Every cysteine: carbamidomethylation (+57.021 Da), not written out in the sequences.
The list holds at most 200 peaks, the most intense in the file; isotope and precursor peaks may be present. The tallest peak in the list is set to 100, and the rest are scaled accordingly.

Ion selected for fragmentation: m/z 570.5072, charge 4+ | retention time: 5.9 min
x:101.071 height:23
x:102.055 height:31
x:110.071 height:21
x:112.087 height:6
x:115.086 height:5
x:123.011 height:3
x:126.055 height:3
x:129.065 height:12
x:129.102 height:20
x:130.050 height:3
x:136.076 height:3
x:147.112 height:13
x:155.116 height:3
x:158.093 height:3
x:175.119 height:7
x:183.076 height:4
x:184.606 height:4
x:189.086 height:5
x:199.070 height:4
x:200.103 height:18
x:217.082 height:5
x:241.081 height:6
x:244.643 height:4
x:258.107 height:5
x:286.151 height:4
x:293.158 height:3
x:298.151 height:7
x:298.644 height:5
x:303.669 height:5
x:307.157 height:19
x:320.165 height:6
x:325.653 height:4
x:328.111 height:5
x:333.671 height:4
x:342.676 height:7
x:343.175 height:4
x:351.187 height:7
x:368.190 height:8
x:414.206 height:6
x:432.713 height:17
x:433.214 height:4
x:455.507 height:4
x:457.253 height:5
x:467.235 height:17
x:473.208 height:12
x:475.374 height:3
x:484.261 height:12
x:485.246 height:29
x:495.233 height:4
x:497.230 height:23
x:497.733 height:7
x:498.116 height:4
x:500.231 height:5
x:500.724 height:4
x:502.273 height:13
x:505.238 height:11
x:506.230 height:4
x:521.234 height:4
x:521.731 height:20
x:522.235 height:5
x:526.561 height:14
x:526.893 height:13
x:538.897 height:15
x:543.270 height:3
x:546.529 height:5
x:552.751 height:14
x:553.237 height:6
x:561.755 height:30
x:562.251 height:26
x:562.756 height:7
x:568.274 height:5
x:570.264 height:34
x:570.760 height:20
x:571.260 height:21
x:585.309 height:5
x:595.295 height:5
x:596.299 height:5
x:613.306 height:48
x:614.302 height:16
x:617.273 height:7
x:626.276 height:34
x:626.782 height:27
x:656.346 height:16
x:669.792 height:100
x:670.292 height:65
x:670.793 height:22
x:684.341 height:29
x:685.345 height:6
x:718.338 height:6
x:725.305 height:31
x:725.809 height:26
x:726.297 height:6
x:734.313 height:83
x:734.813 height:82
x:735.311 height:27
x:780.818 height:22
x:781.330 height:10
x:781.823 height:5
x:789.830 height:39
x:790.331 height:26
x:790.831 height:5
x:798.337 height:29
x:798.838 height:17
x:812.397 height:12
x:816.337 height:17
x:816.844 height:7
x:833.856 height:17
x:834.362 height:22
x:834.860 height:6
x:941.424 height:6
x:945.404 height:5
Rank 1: ERQAQAQESEEEEESRSTR
Posterior probability: 0.99
Chemical formula: C87H143N31O41 | Protein: DnaJ homolog subfamily C member 17 (DNAJC17, Q9NVM6) | Species: Homo sapiens | Neutral mass: 2278.000 Da | Order not fixed by the main ion series: E1-R2, S15-T18
Labelled peaks:
ion	m/z
y11++	669.792
y12++	734.313
y12++ 13C	734.813
y11++ 13C	670.292
b5	613.306
y13-NH3++	789.830
y10++	626.276
y12-H2O++	725.305
a1	102.055
y9++	561.755
b4	485.246
b6	684.341
y13++	798.337
y12++ 13C2	735.311
y10++ 13C	626.782
y12-H2O++ 13C	725.809
y13-NH3++ 13C	790.331
y8++	497.230
immonium Q	101.071
y11++ 13C2	670.793
y14++ 13C	834.362
b5++	307.157
QA internal	200.103
y7++	432.713
y14++	833.856
y13++ 13C	798.838
b4-H2O	467.235
a6	656.346
y9-H2O++	552.751
y4-NH3	502.273
RQAQ internal	484.261
b7	812.397
y6++	368.190
y1	175.119
y10-H2O++	617.273
b6++	342.676
y8++ 13C	497.733
b5-H2O++	298.151
b3	414.206
b6 13C	685.345
y14++ 13C2	834.860
y6-NH3	718.338
immonium R-NH3	112.087
y9-NH3++	553.237
ST internal	189.086
ES internal	217.082
b5-H2O	595.295
y13-NH3++ 13C2	790.831
y5++	303.669
QE internal	258.107
a5	585.309
b5-NH3++	298.644
a4	457.253
b6++ 13C	343.175
y7++ 13C	433.214
b6-H2O++	333.671
b9-NH3++	506.230
ES-H2O internal	199.070
b2	286.151
y1-NH3	158.093

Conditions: Source organism: Homo sapiens. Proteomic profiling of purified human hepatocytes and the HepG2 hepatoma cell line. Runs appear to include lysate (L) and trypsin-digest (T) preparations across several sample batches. Conditions of this sample: method: Q Exactive, LC-MS/MS. Protein digestion was performed with trypsin. The spectra were recorded with HCD fragmentation.